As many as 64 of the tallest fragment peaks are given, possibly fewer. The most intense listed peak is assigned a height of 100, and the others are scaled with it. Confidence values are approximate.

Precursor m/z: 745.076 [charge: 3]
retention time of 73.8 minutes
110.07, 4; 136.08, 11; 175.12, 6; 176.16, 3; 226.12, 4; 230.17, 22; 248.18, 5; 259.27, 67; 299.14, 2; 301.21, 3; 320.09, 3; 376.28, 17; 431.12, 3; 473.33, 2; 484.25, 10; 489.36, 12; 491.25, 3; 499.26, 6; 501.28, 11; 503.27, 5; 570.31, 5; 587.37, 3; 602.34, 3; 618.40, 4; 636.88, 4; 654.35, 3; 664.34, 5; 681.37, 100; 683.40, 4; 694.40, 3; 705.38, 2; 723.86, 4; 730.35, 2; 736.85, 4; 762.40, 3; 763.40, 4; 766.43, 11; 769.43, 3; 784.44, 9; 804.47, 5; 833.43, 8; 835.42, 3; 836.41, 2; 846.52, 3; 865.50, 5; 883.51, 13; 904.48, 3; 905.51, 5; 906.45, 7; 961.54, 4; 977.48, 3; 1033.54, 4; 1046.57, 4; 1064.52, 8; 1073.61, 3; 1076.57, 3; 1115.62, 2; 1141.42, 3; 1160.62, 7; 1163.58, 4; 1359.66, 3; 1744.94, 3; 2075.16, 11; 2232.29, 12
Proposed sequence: [+229.1629]-PDQLTVYNPATGEEIK[+229.1629] 99%
Modified residues: a TMT 6/10/11-plex tag on the N-terminus and a TMT 6/10/11-plex tag on K16; Formula: C94[13C]8H163N21[15N]2O32; Calculated monoisotopic mass: 2232.2044 Da; Intensity explained: 27%; Bond coverage: 11 of 15; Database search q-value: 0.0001; From protein: Succinate-semialdehyde dehydrogenase [NADP(+)] (gabD, P94428); Location: 2-17; Precursor neutral mass: 2232.206 Da; Order taken from the database: P1-Q3, P9-A10, G12-E13
Peak labels: 136.08 -> Imm-Y, 230.17 -> tag ion, 376.28 -> y1, 489.36 -> y2, 570.31 -> b3, 618.40 -> y3, 683.40 -> b4, 766.43 -> b5-H2O, 784.44 -> b5, 804.47 -> y5, 865.50 -> b6-H2O, 883.51 -> b6, 905.51 -> y6, 1046.57 -> b7, 1073.61 -> y8, 1160.62 -> b8
Likely also present: [+229.1629]-ASDVVK[+229.1629]VDDELDLK[+229.1629]/3 at m/z 745.10, with 503.27 -> b3, 602.34 -> b4, 846.52 -> y5, 961.54 -> y6, 1076.57 -> y7, 1744.94 -> b12

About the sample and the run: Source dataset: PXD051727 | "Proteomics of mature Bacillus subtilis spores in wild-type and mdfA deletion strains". Sample source (organism): Bacillus subtilis PY79. Digested with trypsin. Instrument | Orbitrap Fusion.